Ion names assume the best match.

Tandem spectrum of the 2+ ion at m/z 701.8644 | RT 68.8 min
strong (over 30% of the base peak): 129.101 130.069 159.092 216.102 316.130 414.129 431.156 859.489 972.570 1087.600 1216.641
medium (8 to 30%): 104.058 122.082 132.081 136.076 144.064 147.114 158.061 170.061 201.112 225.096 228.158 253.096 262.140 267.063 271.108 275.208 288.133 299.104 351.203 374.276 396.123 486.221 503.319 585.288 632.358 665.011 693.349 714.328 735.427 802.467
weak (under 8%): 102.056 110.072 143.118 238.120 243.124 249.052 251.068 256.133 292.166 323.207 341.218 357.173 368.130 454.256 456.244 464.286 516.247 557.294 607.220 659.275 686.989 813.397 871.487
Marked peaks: 102.06 is imm E | 129.10 is y1-H2O | 147.11 is y1 | 159.09 is imm W | 275.21 is y2 | 288.13 is a2 | 316.13 is b2 | 341.22 is int. IGGL | 374.28 is y3 | 431.16 is b3 | 503.32 is y4 | 632.36 is y5 | 693.35 is precursor-NH3^2 | 802.47 is y7 | 859.49 is y8 | 972.57 is y9 | 1087.60 is y10 | 1216.64 is y11
Best match: WEDIGGLEEVKK (confident)
Calculated mass: 1401.7140 Da; Intensity explained: 53%; Precursor neutral mass: 1401.714 Da; Order not shown by the fragments: G6-L7

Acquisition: The sample derives from Paramecium tetraurelia. Sample conditions: material: whole-cell extract; time: beginning of sexual cycle (meiosis); medium: WGP medium, then starved; extract: anti-FLAG immunoprecipitate. Proteins were digested with trypsin. What were the spectra measured on? Q Exactive.